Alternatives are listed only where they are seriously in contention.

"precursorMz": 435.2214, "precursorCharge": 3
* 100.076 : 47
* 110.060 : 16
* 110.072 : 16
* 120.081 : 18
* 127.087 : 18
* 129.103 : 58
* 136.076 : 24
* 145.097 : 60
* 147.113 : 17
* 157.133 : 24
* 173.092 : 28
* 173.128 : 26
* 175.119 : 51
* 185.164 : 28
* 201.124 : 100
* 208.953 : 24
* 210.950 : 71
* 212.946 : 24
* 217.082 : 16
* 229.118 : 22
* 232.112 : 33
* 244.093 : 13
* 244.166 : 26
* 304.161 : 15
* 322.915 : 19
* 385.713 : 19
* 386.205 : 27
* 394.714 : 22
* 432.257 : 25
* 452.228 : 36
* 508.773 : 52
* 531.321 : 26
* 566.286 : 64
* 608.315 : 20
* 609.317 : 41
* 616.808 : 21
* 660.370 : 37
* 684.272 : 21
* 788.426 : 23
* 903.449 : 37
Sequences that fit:
1) ATDLDQEVKER	99%
PTMs: none; Theoretical neutral mass: 1302.6416 Da; Mass error: +0.6 ppm; Share of listed intensity explained: 55%; Backbone bonds with an ion: 10 of 10; Organism: Mus musculus; Order taken from the database: none
Assignments:
201.124 int(DL-CO)
566.286 y9++
145.097 a2+
508.773 y8++
175.119 y1+
903.449 y7+
660.370 y5+
452.228 y7++
173.092 b2+
386.205 y6-NH3++
531.321 y4+
432.257 y3+
788.426 y6+
229.118 int(DL)
394.714 y6++
616.808 y10++
385.713 y6-H2O++
217.082 int(TD)
304.161 y2+
244.093 int(DQ)

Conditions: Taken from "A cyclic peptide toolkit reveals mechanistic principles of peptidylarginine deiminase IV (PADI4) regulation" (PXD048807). The sample analysed here came from Mus musculus. Sample details: strain: E14 mouse embryonic stem cells; material: cell lysate; genotype: stable expression of human PADI4; extract: cyclic peptide pull-down. Peptides were generated by digestion with trypsin. MS/MS on Q Exactive, fragmentation by HCD.